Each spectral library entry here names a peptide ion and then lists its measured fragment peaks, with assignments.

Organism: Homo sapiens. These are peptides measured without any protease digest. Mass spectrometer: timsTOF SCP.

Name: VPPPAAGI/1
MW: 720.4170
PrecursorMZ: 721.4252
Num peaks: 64
266.1540 2 PPA internal
285.1460 2
290.1700 2
295.1890 2
296.1740 2
337.1190 1
341.1850 1
348.1440 2
363.2020 1 PPPA internal
381.2130 3
391.2340 2 b4
406.1220 2
425.2170 3
428.2540 11 y5
434.1370 2
434.2430 4 PPPAA internal
436.1020 2
462.2750 1 b5
463.2070 2
463.2720 3
469.1850 4
476.2790 1
490.1430 2
495.2230 2
499.2090 1
505.3120 3 a6
522.1360 1
525.3040 81 y6
533.3100 7 b6
557.2260 2
569.2460 1
572.3220 1 b7-H2O
574.3120 3
575.2590 2
578.1430 1
590.3250 5 b7
596.3280 3
603.2990 2
605.3440 1
609.2130 2
609.3070 5
617.1170 1
622.3560 100 y7
623.1950 2
640.2840 2
647.3320 2
658.3570 1
661.3220 5
665.3950 1
667.3500 2
670.3230 2
677.3180 6
680.3240 2
692.3900 3
693.3030 2
694.3950 6
695.4150 3
703.4050 25
704.3680 11
706.3590 2
710.3910 2
723.2100 12
724.3530 2
725.4270 3
Certainty: almost certain, 98%

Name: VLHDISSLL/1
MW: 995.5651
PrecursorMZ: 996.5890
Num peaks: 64
251.1530 4 LH internal
253.0910 10 HD internal
326.2090 4
350.2230 6 b3
366.1800 16 LHD internal
371.2390 6
376.1610 7
394.1690 6
399.2280 5
454.2140 7
455.2700 4
465.2470 100 b4
470.2740 4
477.2380 4
479.2670 12 LHDI internal
493.3360 5
495.3380 8
499.2720 4
510.2980 4
516.2690 5
527.3330 4
550.3410 21 a5
578.3330 68 b5
582.3800 5
616.3400 8
621.2950 10
625.3490 10
626.4220 21
635.1710 4
635.3110 5
638.3730 4
639.2530 7
643.2280 4
647.3510 27
653.3210 19
665.3630 66 b6
673.3550 4
676.3440 4
696.4420 5
698.3670 4
707.3820 7
713.3920 5
716.3790 10
725.4790 4
730.3980 6
734.3840 52 b7-H2O
752.4000 26 b7
770.5300 5
784.4210 27 y7
789.5320 4
820.4600 10
837.4900 5 a8
847.4740 22 b8-H2O
865.4810 45 b8
873.4630 8
882.4810 12
942.5580 4
950.5470 7
960.2810 4
961.5200 6
967.5980 7
968.5220 7
978.5860 4
998.5530 6
Certainty: almost certain, 99%